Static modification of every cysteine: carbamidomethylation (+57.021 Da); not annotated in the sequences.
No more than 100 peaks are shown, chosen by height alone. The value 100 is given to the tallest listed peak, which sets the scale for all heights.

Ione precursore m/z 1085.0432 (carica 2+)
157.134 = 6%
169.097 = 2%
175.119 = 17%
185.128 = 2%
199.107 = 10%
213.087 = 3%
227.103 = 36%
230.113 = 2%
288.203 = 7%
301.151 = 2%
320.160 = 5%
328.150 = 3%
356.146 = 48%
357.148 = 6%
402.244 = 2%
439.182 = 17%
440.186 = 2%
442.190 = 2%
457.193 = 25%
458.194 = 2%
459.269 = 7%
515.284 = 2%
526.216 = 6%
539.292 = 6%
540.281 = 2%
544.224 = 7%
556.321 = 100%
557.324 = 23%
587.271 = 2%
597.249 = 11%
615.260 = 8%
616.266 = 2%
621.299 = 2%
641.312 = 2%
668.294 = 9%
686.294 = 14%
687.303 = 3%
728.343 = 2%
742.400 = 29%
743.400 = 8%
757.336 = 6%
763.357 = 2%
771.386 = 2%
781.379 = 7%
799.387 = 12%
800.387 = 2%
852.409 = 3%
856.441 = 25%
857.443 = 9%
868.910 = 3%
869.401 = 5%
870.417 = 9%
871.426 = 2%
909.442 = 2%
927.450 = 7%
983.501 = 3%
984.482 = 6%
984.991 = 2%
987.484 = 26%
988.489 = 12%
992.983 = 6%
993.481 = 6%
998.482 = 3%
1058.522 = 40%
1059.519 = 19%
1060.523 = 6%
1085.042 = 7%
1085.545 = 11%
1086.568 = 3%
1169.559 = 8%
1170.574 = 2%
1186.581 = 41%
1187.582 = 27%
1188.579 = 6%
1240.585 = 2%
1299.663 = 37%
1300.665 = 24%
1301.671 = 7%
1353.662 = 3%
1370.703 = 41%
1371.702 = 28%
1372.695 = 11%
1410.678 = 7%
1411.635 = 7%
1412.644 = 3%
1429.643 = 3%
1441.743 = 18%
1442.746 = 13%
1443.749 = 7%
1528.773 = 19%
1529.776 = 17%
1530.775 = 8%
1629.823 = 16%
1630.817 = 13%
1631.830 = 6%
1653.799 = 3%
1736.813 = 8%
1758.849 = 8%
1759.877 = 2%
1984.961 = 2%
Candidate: ALPEETSAALQAMNWPGNIR
Estimated probability: 0.99
Chemical formula: C94H149N27O30S | Precursor error: +1.6 ppm | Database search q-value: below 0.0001 | Neutral mass: 2168.072 Da | Residues whose order the peaks leave open: A1-L2, P3-E4
Ion assignments:
556.321	y5
356.146	internal-PEE
1370.703	y12
1186.581	y10
1058.522	y9
1299.663	y11
227.103	internal-PE
742.400	y6
1371.702	y12 M+1
1187.582	y10 M+1
987.484	y8
856.441	y7
457.193	internal-PEET
1300.665	y11 M+1
557.324	y5 M+1
1528.773	y14
1059.519	y9 M+1
1441.743	y13
175.119	y1
1529.776	y14 M+1
1629.823	y15
1630.817	y15 M+1
1442.746	y13 M+1
988.489	y8 M+1
799.387	b8
1085.545	precursor^2 M+1
1372.695	y12 M+2
199.107	internal-PE-CO
870.417	b9
857.443	y7 M+1
615.260	internal-PEETSA
1169.559	y10-NH3
1530.775	y14 M+2
1758.849	y16
743.400	y6 M+1
781.379	b8-H2O
1301.671	y11 M+2
1443.749	y13 M+2
1085.042	precursor^2
459.269	y4
288.203	y2
544.224	internal-PEETS
357.148	internal-PEE M+1
539.292	y5-NH3
984.482	y18-NH3^2
992.983	y18^2
1188.579	y10 M+2
1060.523	y9 M+2
157.134	a2
1631.830	y15 M+2
993.481	y18^2 M+1
852.409	b9-H2O
1353.662	y12-NH3
983.501	b10
458.194	internal-PEET M+1
1984.961	y18
641.312	b6
771.386	a8
185.128	b2
402.244	y3
984.991	y18-NH3^2 M+1
800.387	b8 M+1
728.343	b7
871.426	b9 M+1
230.113	internal-SAA
616.266	internal-PEETSA M+1

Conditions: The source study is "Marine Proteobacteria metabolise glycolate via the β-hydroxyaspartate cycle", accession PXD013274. The sample originates from Paracoccus denitrificans PD1222. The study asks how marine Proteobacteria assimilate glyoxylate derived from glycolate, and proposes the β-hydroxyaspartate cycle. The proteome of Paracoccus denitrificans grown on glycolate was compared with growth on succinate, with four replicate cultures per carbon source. The sample: strain: PD1222; material: cells; time: mid-exponential phase; extract: SDS lysate, tryptic peptides (SP3). Digested with trypsin. Spectrometer: Q Exactive.